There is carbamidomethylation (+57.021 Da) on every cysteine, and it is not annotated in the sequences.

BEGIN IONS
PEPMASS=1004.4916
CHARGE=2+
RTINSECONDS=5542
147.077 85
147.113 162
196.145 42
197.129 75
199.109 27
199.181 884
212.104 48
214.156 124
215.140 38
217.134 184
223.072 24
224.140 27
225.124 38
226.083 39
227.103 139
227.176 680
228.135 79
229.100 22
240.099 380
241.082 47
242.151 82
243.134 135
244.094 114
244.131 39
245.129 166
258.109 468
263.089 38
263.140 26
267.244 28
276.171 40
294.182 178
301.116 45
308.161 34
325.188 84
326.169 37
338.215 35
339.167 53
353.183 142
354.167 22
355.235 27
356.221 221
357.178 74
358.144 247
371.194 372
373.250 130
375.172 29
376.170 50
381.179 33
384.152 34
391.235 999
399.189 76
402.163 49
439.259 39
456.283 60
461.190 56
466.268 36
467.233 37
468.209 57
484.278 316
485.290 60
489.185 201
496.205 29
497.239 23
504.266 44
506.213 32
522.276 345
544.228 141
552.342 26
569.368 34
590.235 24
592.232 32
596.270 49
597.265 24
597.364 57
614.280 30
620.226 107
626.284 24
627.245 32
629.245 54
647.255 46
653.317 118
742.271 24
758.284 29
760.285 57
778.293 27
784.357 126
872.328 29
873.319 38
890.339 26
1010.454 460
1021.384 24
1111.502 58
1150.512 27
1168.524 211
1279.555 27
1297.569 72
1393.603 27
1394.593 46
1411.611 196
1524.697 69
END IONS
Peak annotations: 147.113 [y1 +K] | 294.182 [y2 +F] | 391.235 [y3 +P] | 522.276 [y4 +M] | 653.317 [y5 +M] | 784.357 [y6 +M] | 1010.454 [y8 +PE] | 1111.502 [y9 +T] | 1168.524 [y10 +G] | 1297.569 [y11 +E] | 1411.611 [y12 +N] | 1524.697 [y13 +I] | 227.176 [b2 +II] | 356.221 [b3 +E] | 484.278 [b4 +Q] | 597.364 [b5 +I] | 276.171 [y2-H2O] | 504.266 [y4-H2O] | 1150.512 [y10-H2O] | 1279.555 [y11-H2O] | 1393.603 [y12-H2O] | 1394.593 [y12-NH3] | 466.268 [b4-H2O] | 199.181 [a2] | 456.283 [a4] | 569.368 [a5] | 199.109 [int. TP] | 214.156 [int. QI-CO] | 215.140 [int. IE-CO] | 217.134 [int. PF-CO] | 225.124 [int. IE-H2O] | 226.083 [int. NE-H2O] | 227.103 [int. PE] | 228.135 [int. IN] | 229.100 [int. MP] | 240.099 [int. EQ-H2O] | 242.151 [int. QI] | 243.134 [int. IE] | 244.094 [int. NE] | 245.129 [int. PF] | 258.109 [int. EQ] | 263.089 [int. MM] | 301.116 [int. NEG] | 339.167 [int. INE-H2O] | 353.183 [int. IEQ-H2O] | 357.178 [int. INE] | 358.144 [int. PEM] | 371.194 [int. IEQ] | 376.170 [int. MPF] | 402.163 [int. NEGT] | 489.185 [int. PEMM] | 620.226 [int. PEMMM]
Peptide call: IIEQINEGTPEMMMPFK, 99%
Modifications: none | Elemental formula: C88H142N20O27S3 | Calculated mass: 2006.9515 Da | Precursor mass error: +8.5 ppm | Intensity explained: 81% | Precursor neutral mass: 2006.969 Da | Order not fixed by the main ion series: P10-E11

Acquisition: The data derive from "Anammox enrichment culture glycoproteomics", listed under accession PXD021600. Species in the dataset: Candidatus Kuenenia stuttgartensis and Candidatus Brocadia sapporoensis. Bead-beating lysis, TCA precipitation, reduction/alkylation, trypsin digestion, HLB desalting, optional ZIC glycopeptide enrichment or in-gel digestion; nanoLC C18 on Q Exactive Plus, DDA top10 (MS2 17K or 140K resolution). Sample details: material: enrichment culture biomass. Proteolytic enzyme: trypsin. Precursor fragmentation: HCD.